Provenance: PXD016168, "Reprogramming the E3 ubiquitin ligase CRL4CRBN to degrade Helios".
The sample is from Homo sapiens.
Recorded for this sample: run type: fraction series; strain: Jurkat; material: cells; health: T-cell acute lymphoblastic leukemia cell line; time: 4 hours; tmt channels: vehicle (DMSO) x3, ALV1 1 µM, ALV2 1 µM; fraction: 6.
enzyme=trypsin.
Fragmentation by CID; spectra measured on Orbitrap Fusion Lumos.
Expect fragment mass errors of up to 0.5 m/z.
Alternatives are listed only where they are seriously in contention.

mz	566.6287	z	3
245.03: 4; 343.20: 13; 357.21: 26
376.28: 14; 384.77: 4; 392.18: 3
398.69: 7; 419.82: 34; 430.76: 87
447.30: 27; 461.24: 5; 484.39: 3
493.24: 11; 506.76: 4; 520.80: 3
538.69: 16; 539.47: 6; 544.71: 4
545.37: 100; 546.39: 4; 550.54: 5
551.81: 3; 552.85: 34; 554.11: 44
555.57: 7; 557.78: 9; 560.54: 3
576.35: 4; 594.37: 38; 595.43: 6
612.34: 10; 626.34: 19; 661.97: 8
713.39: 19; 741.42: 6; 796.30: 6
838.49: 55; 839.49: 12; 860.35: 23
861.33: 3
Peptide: [+229.1629]-WC[+57.0215]HM[+15.9949]PFFAK[+229.1629] (confidence 99%)
PTMs: a TMT 6/10/11-plex tag on the N-terminus, carbamidomethylation on C2, oxidation on M4 and a TMT 6/10/11-plex tag on K9
Calculated monoisotopic mass: 1696.8624 Da
Error: +1.1 ppm
Backbone bonds with an ion: 6 of 8
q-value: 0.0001
Source protein: RNA polymerase-associated protein RTF1 homolog (RTF1, Q92541)
Location: 372-380
Neutral mass: 1696.864 Da
Peak labels:
ion	m/z
b3++	357.21
y1+	376.28
y5++	419.82
b4++	430.76
y2+	447.30
y6++	493.24
b6++	552.85
y3+	594.37
y3+ M+1	595.43
b7++	626.34
b8++	661.97
b3+	713.39
y4+	741.42
y5+	838.49
y5+ M+1	839.49
b4+	860.35
b4+ M+1	861.33